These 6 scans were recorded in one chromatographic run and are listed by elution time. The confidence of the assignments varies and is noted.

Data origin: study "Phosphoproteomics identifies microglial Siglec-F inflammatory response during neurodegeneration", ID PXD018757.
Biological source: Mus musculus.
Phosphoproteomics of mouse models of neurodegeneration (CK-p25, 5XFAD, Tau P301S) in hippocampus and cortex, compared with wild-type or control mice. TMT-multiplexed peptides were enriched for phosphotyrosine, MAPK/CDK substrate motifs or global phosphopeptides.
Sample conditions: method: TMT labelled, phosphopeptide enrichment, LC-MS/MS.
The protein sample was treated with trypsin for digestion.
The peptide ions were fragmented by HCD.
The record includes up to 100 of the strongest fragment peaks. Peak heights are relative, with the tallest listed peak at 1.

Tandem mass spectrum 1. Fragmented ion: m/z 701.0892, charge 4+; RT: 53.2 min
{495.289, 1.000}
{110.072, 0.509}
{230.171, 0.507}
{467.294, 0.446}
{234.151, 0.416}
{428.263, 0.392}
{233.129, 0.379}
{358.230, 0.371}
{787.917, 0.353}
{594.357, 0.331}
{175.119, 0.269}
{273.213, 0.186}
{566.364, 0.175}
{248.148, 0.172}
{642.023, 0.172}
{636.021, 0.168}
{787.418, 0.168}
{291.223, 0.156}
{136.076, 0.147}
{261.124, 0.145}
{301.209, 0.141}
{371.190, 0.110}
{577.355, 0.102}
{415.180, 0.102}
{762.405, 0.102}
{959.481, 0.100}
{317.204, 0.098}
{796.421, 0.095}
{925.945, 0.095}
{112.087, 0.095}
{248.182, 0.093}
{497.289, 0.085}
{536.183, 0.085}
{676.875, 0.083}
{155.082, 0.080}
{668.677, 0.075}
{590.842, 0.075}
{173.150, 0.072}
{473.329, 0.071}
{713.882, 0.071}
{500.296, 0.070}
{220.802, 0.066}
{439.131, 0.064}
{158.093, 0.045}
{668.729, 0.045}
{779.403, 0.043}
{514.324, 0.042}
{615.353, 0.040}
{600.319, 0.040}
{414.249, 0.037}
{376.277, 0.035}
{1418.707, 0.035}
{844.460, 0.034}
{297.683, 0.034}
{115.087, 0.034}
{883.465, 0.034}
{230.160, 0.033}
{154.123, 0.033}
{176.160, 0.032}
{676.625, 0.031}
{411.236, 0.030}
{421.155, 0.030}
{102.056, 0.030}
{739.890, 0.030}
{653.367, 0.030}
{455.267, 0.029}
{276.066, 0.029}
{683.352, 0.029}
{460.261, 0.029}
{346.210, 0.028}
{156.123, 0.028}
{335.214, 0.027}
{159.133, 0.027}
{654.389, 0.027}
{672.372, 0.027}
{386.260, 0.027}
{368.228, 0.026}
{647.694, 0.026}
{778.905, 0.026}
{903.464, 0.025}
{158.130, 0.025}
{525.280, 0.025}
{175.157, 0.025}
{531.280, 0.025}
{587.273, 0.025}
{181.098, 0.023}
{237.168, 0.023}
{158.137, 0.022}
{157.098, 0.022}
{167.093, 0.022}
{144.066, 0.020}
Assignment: [+229.1629]-AGHVPYC[+57.0215]DPC[+57.0215]K[+229.1629]GPNGHS[+79.9663]PGVR at M+1, probable, 85%
PTMs: a TMT 6/10/11-plex tag on the N-terminus, carbamidomethylation on C7, carbamidomethylation on C10, a TMT 6/10/11-plex tag on K11 and phosphorylation on S17
Assigned peaks: 175.119: y1 +R, 428.263: y4 +PGV, 301.209: b1 +[+229.1629]-A, 358.230: b2 +G, 495.289: b3 +H, 248.148: b3^2+, 594.357: b4 +V, 297.683: b4^2+, 346.210: b5^2+ +P, 158.093: y1-NH3, 411.236: y4-NH3, 497.289: y5-H3PO4, 959.481: y10-H3PO4, 787.418: y13-H3PO4^2+, 273.213: a1, 467.294: a3, 566.364: a4, 155.082: int(GP), 157.098: int(GV), 233.129: int(PY-CO), 261.124: int(PY), 276.066: int(C[+57.0215]D), 421.155: int(PYC[+57.0215]), 439.131: int(YC[+57.0215]D), 536.183: int(PYC[+57.0215]D), 615.353: int(PC[+57.0215]K[+229.1629]), 672.372: int(PC[+57.0215]K[+229.1629]G), 883.465: int(PC[+57.0215]K[+229.1629]GPN), 110.072: imm. H, 112.087: imm. R-NH3, 136.076: imm. Y, 230.171: tag ion, 787.917: y13-H3PO4^2+ isotope

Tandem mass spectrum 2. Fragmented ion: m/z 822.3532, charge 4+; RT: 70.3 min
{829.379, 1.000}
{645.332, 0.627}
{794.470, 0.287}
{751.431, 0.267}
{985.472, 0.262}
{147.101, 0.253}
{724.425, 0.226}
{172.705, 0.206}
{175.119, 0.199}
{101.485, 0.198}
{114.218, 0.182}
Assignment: [+229.1629]-EEPEDVGM[+15.9949]APGEASQGSDS[+79.9663]EGGAQGPASASR at M+1, unlikely, 20% or [+229.1629]-EEPEDVGM[+15.9949]APGEASQGS[+79.9663]DSEGGAQGPASASR at M+1, unlikely, 20% or [+229.1629]-EEPEDVGM[+15.9949]APGEAS[+79.9663]QGSDSEGGAQGPASASR at M+1, unlikely, 15%
Assigned peaks (best match): 175.119: y1 +R, 645.332: y7, 829.379: b5, 985.472: b7 +VG

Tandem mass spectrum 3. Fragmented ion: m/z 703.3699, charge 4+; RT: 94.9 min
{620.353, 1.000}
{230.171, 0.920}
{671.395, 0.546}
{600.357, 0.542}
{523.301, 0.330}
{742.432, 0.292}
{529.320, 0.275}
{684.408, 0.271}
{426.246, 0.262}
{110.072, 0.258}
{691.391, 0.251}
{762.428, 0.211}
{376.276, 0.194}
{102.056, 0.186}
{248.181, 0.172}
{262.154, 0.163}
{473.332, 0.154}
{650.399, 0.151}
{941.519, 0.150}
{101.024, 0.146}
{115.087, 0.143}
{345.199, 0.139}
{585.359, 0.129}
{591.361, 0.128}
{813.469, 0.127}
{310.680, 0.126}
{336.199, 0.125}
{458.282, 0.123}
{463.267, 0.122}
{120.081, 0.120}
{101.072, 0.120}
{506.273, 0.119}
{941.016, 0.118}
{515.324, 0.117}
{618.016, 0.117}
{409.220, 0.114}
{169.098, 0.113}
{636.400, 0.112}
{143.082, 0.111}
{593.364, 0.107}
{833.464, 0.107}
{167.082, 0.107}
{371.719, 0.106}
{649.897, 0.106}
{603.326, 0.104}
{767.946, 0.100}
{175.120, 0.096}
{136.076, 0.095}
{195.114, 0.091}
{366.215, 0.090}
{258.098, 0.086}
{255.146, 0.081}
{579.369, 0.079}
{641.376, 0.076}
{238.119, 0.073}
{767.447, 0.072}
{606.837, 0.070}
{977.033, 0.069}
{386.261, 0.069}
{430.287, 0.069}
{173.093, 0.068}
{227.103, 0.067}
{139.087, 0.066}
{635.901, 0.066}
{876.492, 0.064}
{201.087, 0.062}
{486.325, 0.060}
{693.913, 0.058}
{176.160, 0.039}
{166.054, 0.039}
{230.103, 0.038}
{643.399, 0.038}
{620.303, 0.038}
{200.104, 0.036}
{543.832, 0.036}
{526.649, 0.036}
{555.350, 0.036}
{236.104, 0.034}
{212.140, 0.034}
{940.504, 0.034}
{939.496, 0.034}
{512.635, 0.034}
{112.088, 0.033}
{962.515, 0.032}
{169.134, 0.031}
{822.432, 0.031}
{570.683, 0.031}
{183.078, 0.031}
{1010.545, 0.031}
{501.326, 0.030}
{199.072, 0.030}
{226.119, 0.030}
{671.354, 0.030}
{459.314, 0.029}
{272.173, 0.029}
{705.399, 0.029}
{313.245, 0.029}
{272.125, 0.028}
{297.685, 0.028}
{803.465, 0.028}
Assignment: [+229.1629]-ISPSGPGGSGPAPGPGPASPAPPAPPPRGP, possible, 60%
Assigned peaks: 173.093: y2 +GP, 426.246: y4 +PR, 523.301: y5 +P, 262.154: y5^2+, 620.353: y6 +P, 310.680: y6^2+, 691.391: y7 +A, 430.287: b2 +[+229.1629]-IS, 671.395: b5 +PSG, 409.220: y4-NH3, 506.273: y5-NH3, 603.326: y6-NH3, 643.399: a5, 226.119: int(GPA), 272.125: int(SPS), 112.088: imm. R-NH3, 230.171: tag ion

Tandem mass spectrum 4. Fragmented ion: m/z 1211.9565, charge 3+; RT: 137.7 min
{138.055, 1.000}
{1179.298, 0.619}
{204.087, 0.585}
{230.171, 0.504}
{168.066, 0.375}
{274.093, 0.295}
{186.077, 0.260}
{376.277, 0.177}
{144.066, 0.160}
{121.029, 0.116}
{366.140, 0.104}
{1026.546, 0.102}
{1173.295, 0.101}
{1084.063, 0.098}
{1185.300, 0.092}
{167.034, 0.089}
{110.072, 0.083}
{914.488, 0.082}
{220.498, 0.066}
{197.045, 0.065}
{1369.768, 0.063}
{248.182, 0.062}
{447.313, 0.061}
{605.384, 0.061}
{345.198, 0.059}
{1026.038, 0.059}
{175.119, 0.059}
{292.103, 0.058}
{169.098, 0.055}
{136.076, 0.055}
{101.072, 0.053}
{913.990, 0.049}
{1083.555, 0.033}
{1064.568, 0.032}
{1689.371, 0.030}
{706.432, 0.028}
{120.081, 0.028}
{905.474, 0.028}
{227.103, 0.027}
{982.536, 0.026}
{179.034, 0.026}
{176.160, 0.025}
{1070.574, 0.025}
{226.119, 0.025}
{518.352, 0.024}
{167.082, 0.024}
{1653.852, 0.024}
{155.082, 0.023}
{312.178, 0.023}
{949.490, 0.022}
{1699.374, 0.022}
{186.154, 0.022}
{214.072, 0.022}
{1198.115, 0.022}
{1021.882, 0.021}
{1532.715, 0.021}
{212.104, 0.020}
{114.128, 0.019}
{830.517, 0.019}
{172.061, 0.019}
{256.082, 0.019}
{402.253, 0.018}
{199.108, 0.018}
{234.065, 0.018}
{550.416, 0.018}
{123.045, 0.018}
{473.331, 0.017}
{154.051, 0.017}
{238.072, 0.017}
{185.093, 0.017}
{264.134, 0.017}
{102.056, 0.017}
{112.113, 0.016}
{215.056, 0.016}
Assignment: [+229.1629]-DQK[+229.1629]LS[+79.9663]ELDDRADALQAGASQFETSAAK[+229.1629] at M+1, likely, 75% or [+229.1629]-DQK[+229.1629]LS[+79.9663]ELDDRADALQ[+0.9840]AGASQFETSAAK[+229.1629], unlikely, 10%
Assigned peaks (best match): 376.277: y1 +K[+229.1629], 447.313: y2 +A, 518.352: y3 +A, 605.384: y4 +S, 706.432: y5 +T, 982.536: y7 +FE, 1026.038: y18^2+, 1083.555: y19^2+ +D, 345.198: b1 +[+229.1629]-D, 830.517: b3 +QK[+229.1629], 1369.768: b8-H3PO4, 913.990: b12-H3PO4^2+, 101.072: imm. Q, 102.056: imm. E, 120.081: imm. F, 230.171: tag ion, 914.488: b12-H3PO4^2+ isotope, 1026.546: y18^2+ isotope, 1084.063: y19^2+ isotope

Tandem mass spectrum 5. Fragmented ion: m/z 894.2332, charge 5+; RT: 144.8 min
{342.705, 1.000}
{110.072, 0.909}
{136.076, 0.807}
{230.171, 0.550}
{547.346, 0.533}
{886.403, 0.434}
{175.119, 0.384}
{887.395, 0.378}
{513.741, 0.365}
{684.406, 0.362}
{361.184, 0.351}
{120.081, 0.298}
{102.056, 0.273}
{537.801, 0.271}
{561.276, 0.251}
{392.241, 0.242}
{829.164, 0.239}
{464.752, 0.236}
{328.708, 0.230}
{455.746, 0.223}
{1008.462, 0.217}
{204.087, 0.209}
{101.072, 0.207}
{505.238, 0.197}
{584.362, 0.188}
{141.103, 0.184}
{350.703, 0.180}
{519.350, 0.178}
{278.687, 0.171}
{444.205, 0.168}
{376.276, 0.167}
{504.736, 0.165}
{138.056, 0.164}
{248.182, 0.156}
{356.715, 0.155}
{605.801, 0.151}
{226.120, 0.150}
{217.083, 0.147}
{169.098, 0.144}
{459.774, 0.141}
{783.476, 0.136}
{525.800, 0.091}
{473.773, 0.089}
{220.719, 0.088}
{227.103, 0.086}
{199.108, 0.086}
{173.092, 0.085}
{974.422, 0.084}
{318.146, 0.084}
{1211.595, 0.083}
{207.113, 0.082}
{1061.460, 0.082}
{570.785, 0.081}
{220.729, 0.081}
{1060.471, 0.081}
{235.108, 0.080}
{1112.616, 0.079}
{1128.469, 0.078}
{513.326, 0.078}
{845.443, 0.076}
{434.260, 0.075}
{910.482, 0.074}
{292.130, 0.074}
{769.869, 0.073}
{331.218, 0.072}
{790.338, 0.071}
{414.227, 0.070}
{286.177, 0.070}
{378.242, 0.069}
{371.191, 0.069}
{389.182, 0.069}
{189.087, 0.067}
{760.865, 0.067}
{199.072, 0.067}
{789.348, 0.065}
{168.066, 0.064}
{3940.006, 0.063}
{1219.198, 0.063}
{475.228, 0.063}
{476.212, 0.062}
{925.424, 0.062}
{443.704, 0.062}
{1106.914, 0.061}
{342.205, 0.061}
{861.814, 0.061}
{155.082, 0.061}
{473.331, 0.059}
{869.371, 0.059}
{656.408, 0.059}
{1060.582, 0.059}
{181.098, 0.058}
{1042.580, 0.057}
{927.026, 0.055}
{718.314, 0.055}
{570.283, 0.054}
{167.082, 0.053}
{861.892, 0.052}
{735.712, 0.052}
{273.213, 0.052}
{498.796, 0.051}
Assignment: [+229.1629]-TIS[+79.9663]AQDTLAYATALLNEK[+229.1629]EQSGSSNGSESSPANENGER at M+2, probable, 90%
PTMs: a TMT 6/10/11-plex tag on the N-terminus, phosphorylation on S3 and a TMT 6/10/11-plex tag on K18
Assigned peaks: 175.119: y1 +R, 361.184: y3 +GE, 181.098: y3^2+, 475.228: y4 +N, 718.314: y6 +NE, 789.348: y7 +A, 886.403: y8 +P, 443.704: y8^2+, 1060.471: y10 +SS, 331.218: b1 +[+229.1629]-T, 925.424: b6, 869.371: y8-NH3, 513.326: b3-H3PO4, 584.362: b4-H3PO4, 1008.462: b7-H2O, 1112.616: b9-H3PO4, 101.072: imm. Q, 102.056: imm. E, 136.076: imm. Y, 230.171: tag ion, 444.205: y8^2+ isotope

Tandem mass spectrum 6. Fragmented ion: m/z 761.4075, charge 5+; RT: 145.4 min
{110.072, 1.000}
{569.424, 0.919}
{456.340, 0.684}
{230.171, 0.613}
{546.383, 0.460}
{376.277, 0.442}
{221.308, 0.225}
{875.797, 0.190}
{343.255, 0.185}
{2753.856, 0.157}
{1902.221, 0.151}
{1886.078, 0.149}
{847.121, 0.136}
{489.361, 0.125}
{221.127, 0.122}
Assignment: [+229.1629]-LLLPGSS[+79.9663]PSSPEDEVK[+229.1629]DREGEVTASHGLK[+229.1629] at M+1, unlikely, 30% or [+229.1629]-LLLPGS[+79.9663]SPSSPEDEVK[+229.1629]DREGEVTASHGLK[+229.1629] at M+1, unlikely, 10% or [+229.1629]-LLLPGSSPSS[+79.9663]PEDEVK[+229.1629]DREGEVTASHGLK[+229.1629] at M+1, unlikely, 10%
Assigned peaks (best match): 376.277: y1 +K[+229.1629], 489.361: y2 +L, 546.383: y3 +G, 343.255: b1 +[+229.1629]-L, 456.340: b2 +L, 569.424: b3 +L, 110.072: imm. H, 230.171: tag ion